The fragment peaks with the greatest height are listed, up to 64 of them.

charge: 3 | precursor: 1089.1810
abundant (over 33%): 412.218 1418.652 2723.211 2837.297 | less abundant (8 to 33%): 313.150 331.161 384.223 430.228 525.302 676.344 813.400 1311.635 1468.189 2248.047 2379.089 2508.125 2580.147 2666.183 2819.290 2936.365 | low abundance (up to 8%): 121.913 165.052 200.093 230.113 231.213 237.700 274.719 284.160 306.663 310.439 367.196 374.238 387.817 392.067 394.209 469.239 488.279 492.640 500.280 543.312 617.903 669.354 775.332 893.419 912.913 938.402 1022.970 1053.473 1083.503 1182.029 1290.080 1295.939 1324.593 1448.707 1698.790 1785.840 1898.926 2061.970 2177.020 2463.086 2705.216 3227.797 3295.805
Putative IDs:
1. TGATVIGSAEMADYLSSYHGVENVHGMNIGGK [very strong]
Molecular formula: C139H217N39O48S2; Calculated monoisotopic mass: 3264.5180 Da; Mass error: +1.0 ppm; Matched intensity: 62%; Bonds covered: 20 of 31; Species: Staphylococcus aureus; Neutral mass: 3264.521 Da
Identified fragments: 374.238 = y4, 488.279 = y5, 676.344 = y7, 813.400 = y8, 1311.635 = y13, 1448.707 = y14, 1698.790 = y16, 1785.840 = y17, 893.419 = y17^2+, 1898.926 = y18, 2061.970 = y19, 2177.020 = y20, 2248.047 = y21, 2379.089 = y22, 2508.125 = y23, 1290.080 = y24^2+, 2666.183 = y25, 2723.211 = y26, 1418.652 = y27^2+, 1468.189 = y28^2+, 230.113 = b3, 331.161 = b4, 430.228 = b5, 543.312 = b6, 1022.970 = y19-17^2+, 1324.593 = y25-18^2+, 2705.216 = y26-18, 2819.290 = y27-17, 313.150 = b4-18, 412.218 = b5-18, 525.302 = b6-18, 669.354 = b8-18, 1083.503 = precursor-17^3+

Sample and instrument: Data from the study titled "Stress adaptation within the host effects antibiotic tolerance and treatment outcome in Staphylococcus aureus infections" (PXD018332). Species of origin: Staphylococcus aureus. Sample details: extract: insoluble protein fraction, trypsin digest. The digest was prepared with trypsin. Acquisition instrument: Q Exactive.